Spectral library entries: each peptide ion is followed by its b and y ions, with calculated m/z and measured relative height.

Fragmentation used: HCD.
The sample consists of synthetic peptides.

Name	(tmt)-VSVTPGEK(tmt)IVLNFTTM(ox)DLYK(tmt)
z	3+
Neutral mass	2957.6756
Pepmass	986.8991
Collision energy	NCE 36
| peak_mz | Abund | Ion |
| --- | --- | --- |
| 329.2386 | 53 | b1 |
| 376.2757 | 78 | y1 |
| 416.2707 | 41 | b2 |
| 515.3391 | 44 | b3 |
| 539.3391 | 41 | y2 |
| 616.3867 | 69 | b4 |
| 628.8843 | 56 | b8++ |
| 652.4232 | 72 | y3 |
| 685.4264 | 78 | b9++ |
| 713.4395 | 3 | b5 |
| 734.9606 | 100 | b10++ |
| 767.4501 | 22 | y4 |
| 770.4610 | 3 | b6 |
| 791.5026 | 59 | b11++ |
| 848.5241 | 62 | b12++ |
| 899.5035 | 19 | b7 |
| 914.4855 | 6 | y5 |
| 922.0583 | 38 | b13++ |
| 972.5822 | 25 | b14++ |
| 1015.5331 | 6 | y6 |
| 1023.1060 | 9 | b15++ |
| 1116.5808 | 9 | y7 |
| 1154.1372 | 12 | b17++ |
| 1172.1554 | 12 | y16++ |
| 1210.6792 | 3 | b18++ |
| 1222.6792 | 6 | y17++ |
| 1256.7615 | 9 | b8 |
| 1263.6493 | 6 | y8 |
| 1315.7294 | 12 | y19++ |
| 1377.6921 | 9 | y9 |
| 1468.9139 | 6 | b10 |
| 1490.7762 | 6 | y10 |
| 1581.9980 | 3 | b11 |
| 1589.8446 | 3 | y11 |

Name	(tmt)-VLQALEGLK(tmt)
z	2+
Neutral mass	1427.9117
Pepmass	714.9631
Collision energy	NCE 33
| peak_mz | Abund | Ion |
| --- | --- | --- |
| 329.2386 | 100 | b1 |
| 376.2757 | 67 | y1 |
| 442.3227 | 67 | b2 |
| 489.3598 | 21 | y2 |
| 546.3813 | 81 | y3 |
| 570.3813 | 53 | b3 |
| 641.4184 | 47 | b4 |
| 675.4238 | 47 | y4 |
| 754.5024 | 37 | b5 |
| 788.5079 | 49 | y5 |
| 859.5450 | 70 | y6 |
| 883.5450 | 53 | b6 |
| 940.5665 | 25 | b7 |
| 987.6036 | 63 | y7 |
| 1053.6505 | 35 | b8 |
| 1100.6876 | 91 | y8 |

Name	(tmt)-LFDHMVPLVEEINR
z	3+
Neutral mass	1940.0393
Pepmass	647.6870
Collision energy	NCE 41
| peak_mz | Abund | Ion |
| --- | --- | --- |
| 175.1190 | 8 | y1 |
| 289.1619 | 2 | y2 |
| 343.2543 | 7 | b1 |
| 371.7079 | 43 | b4++ |
| 402.2459 | 6 | y3 |
| 437.2281 | 3 | b5++ |
| 490.3227 | 6 | b2 |
| 531.2885 | 8 | y4 |
| 605.3496 | 100 | b3 |
| 660.3311 | 8 | y5 |
| 742.4086 | 27 | b4 |
| 759.3995 | 13 | y6 |
| 872.4836 | 8 | y7 |
| 873.4490 | 7 | b5 |
| 969.5364 | 29 | y8 |
| 972.5175 | 1 | b6 |
| 1068.6047 | 3 | y9 |

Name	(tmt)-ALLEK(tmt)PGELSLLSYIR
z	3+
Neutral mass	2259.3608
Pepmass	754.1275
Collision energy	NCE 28
| peak_mz | Abund | Ion |
| --- | --- | --- |
| 175.1190 | 25 | y1 |
| 301.2073 | 25 | b1 |
| 507.3416 | 100 | b5++ |
| 648.9000 | 50 | b8++ |
| 656.4180 | 25 | b4 |
| 748.9581 | 25 | b10++ |
| 802.9823 | 50 | y12++ |
| 805.5001 | 25 | b11++ |
| 862.0421 | 25 | b12++ |
| 905.5582 | 25 | b13++ |
| 924.0456 | 25 | y14++ |
| 980.5876 | 25 | y15++ |
| 1247.6995 | 75 | y11 |

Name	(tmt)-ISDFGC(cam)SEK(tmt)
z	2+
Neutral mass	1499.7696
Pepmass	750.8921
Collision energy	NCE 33
| peak_mz | Abund | Ion |
| --- | --- | --- |
| 343.2543 | 48 | b1 |
| 376.2757 | 45 | y1 |
| 430.2863 | 17 | b2 |
| 505.3183 | 10 | y2 |
| 545.3132 | 100 | b3 |
| 592.3503 | 19 | y3 |
| 692.3817 | 15 | b4 |
| 749.4031 | 9 | b5 |
| 752.3810 | 11 | y4 |
| 809.4025 | 30 | y5 |
| 909.4338 | 8 | b6 |
| 956.4709 | 75 | y6 |
| 996.4658 | 5 | b7 |
| 1071.4978 | 13 | y7 |
| 1125.5084 | 16 | b8 |
| 1158.5299 | 51 | y8 |

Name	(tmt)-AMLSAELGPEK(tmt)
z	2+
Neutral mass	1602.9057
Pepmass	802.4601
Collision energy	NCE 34
| peak_mz | Abund | Ion |
| --- | --- | --- |
| 301.2073 | 55 | b1 |
| 376.2757 | 52 | y1 |
| 432.2478 | 70 | b2 |
| 505.3183 | 1 | y2 |
| 545.3318 | 56 | b3 |
| 602.3711 | 56 | y3 |
| 632.3639 | 39 | b4 |
| 659.3926 | 100 | y4 |
| 703.4010 | 28 | b5 |
| 772.4766 | 49 | y5 |
| 832.4436 | 82 | b6 |
| 901.5192 | 20 | y6 |
| 945.5276 | 45 | b7 |
| 972.5563 | 19 | y7 |
| 1002.5491 | 29 | b8 |
| 1059.5884 | 39 | y8 |
| 1172.6724 | 18 | y9 |
| 1228.6445 | 10 | b10 |
| 1303.7129 | 14 | y10 |

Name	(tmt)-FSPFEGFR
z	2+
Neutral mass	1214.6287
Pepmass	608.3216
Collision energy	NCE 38
| peak_mz | Abund | Ion |
| --- | --- | --- |
| 175.1190 | 84 | y1 |
| 322.1874 | 5 | y2 |
| 376.6899 | 2 | y6++ |
| 377.2386 | 57 | b1 |
| 379.2088 | 100 | y3 |
| 464.2707 | 69 | b2 |
| 508.2514 | 5 | y4 |
| 561.3234 | 2 | b3 |
| 655.3198 | 4 | y5 |
| 708.3918 | 25 | b4 |
| 752.3726 | 24 | y6 |
| 837.4344 | 26 | b5 |
| 839.4046 | 24 | y7 |
| 894.4559 | 24 | b6 |
| 1041.5243 | 10 | b7 |

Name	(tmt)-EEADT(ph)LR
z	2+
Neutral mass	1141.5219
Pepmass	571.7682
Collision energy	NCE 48
| peak_mz | Abund | Ion |
| --- | --- | --- |
| 175.1190 | 100 | y1 |
| 288.2030 | 36 | y2 |
| 359.2128 | 28 | b1 |
| 488.2554 | 41 | b2 |
| 559.2925 | 22 | b3 |
| 674.3195 | 41 | b4 |

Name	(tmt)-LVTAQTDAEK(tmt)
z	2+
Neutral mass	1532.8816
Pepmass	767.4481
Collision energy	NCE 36
| peak_mz | Abund | Ion |
| --- | --- | --- |
| 343.2543 | 89 | b1 |
| 376.2757 | 100 | y1 |
| 442.3227 | 54 | b2 |
| 505.3183 | 19 | y2 |
| 543.3704 | 34 | b3 |
| 576.3555 | 56 | y3 |
| 614.4075 | 25 | b4 |
| 691.3824 | 13 | y4 |
| 742.4661 | 17 | b5 |
| 792.4301 | 31 | y5 |
| 920.4886 | 14 | y6 |
| 958.5406 | 20 | b7 |
| 991.5258 | 22 | y7 |
| 1092.5735 | 33 | y8 |
| 1158.6204 | 7 | b9 |
| 1191.6418 | 22 | y9 |

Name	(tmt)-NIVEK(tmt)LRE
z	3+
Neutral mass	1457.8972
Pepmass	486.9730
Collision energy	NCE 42
| peak_mz | Abund | Ion |
| --- | --- | --- |
| 148.0604 | 7 | y1 |
| 304.1616 | 8 | y2 |
| 344.2131 | 89 | b1 |
| 387.7554 | 22 | y4++ |
| 457.2972 | 100 | b2 |
| 501.8109 | 7 | y6++ |
| 521.8367 | 88 | b5++ |
| 556.3656 | 38 | b3 |
| 558.3529 | 9 | y7++ |
| 578.3787 | 32 | b6++ |
| 685.4082 | 30 | b4 |
| 903.5461 | 7 | y5 |
| 1002.6145 | 9 | y6 |

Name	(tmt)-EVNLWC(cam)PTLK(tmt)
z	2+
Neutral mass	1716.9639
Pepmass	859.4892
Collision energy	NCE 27
| peak_mz | Abund | Ion |
| --- | --- | --- |
| 359.2128 | 40 | b1 |
| 376.2757 | 46 | y1 |
| 458.2812 | 34 | b2 |
| 489.3598 | 15 | y2 |
| 572.3242 | 40 | b3 |
| 590.4075 | 5 | y3 |
| 685.4082 | 69 | b4 |
| 687.4603 | 100 | y4 |
| 847.4909 | 73 | y5 |
| 871.4875 | 54 | b5 |
| 1031.5182 | 55 | b6 |
| 1033.5702 | 53 | y6 |
| 1146.6543 | 14 | y7 |
| 1229.6187 | 8 | b8 |
| 1260.6971 | 27 | y8 |
| 1342.7026 | 11 | b9 |
| 1359.7656 | 14 | y9 |